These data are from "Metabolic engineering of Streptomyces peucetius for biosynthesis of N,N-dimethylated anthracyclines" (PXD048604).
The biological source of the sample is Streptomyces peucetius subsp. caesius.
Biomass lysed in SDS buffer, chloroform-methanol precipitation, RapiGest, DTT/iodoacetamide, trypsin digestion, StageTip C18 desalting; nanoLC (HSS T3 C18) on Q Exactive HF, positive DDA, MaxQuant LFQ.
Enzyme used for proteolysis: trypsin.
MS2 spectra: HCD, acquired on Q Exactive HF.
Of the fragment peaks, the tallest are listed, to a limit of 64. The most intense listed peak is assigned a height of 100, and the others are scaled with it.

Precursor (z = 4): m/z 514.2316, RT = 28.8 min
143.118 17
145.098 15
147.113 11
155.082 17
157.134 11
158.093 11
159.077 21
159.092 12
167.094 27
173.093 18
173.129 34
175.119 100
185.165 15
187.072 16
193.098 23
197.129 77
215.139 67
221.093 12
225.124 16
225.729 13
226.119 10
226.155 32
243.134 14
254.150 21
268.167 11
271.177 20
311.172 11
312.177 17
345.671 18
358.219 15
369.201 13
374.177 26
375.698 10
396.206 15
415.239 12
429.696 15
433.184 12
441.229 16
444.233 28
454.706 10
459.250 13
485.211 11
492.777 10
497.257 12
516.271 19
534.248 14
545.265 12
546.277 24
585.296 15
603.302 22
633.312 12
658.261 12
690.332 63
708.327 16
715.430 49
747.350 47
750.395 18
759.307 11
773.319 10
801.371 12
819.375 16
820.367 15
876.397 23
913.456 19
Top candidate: ELATGEH(cam)GYGYEGSSFHR
Assignment confidence: outside chance, 35%
Could also be: ELATGEHGYGYEGSSFH(cam)R (outside chance, 10%); (cam)-ELATGEHGYGYEGSSFHR (outside chance, 10%); ELATGE(cam)HGYGYEGSSFHR (outside chance, 10%)
The peaks do not settle the modification site.
Peaks accounted for (top candidate): y1 +R = 175.12, y2 +H = 312.18, y3 +F = 459.25, y4 +S = 546.28, y5 +S = 633.31, y6 +G = 690.33, y6^2 = 345.67, y7 +E = 819.38, y12^3 = 485.21, b2 +EL = 243.13, y1-17 = 158.09, y7-18 = 801.37, b2-18 = 225.12, a2 = 215.14